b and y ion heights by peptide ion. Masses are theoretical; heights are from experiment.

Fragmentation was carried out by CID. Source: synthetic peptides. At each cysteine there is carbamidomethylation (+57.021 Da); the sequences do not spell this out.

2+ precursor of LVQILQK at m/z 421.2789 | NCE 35
[
147.113 40 "y1",
213.160 310 "b2",
275.171 50 "y2",
315.203 40 "y5^2",
341.218 100 "b3",
364.737 40 "y6^2",
388.255 70 "y3",
454.302 40 "b4",
501.340 150 "y4",
567.386 100 "b5",
629.398 1000 "y5",
695.445 70 "b6",
728.466 50 "y6"
]

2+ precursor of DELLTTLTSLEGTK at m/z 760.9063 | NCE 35
[
245.077 120 "b2",
305.182 110 "y3",
358.161 330 "b3",
434.225 180 "y4",
471.245 250 "b4",
547.309 190 "y5",
572.293 200 "b5",
582.330 30 "y11^2",
634.341 650 "y6",
638.872 110 "y12^2",
673.340 110 "b6",
735.388 870 "y7",
786.424 260 "b7",
848.472 410 "y8",
887.472 320 "b8",
949.520 530 "y9",
974.504 40 "b9",
1050.568 1000 "y10",
1087.588 60 "b10",
1163.652 290 "y11",
1216.631 140 "b11",
1273.652 20 "b12",
1276.736 60 "y12",
1374.700 80 "b13"
]

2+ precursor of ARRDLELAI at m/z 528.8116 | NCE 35
[
203.139 94 "y2",
228.146 31 "b2",
250.140 312 "b4^2",
306.682 94 "b5^2",
316.223 31 "y3",
371.204 1000 "b6^2",
384.247 94 "b3",
427.746 562 "b7^2",
445.266 31 "y4",
463.264 906 "b8^2",
499.274 156 "b4",
558.350 62 "y5",
612.358 31 "b5",
829.478 62 "y7"
]

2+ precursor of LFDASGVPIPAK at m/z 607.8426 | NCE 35
[
218.150 20 "y2",
261.160 150 "b2",
315.203 730 "y3",
376.187 200 "b3",
420.253 10 "y9^2",
428.287 40 "y4",
447.224 160 "b4",
477.766 20 "y10^2",
525.340 1000 "y5",
534.256 220 "b5",
551.301 70 "y11^2",
591.277 70 "b6",
624.408 110 "y6",
681.429 550 "y7",
690.346 710 "b7",
768.461 500 "y8",
787.398 30 "b8",
839.499 200 "y9",
900.483 760 "b9",
954.525 670 "y10",
997.535 10 "b10",
1068.572 40 "b11",
1101.594 10 "y11"
]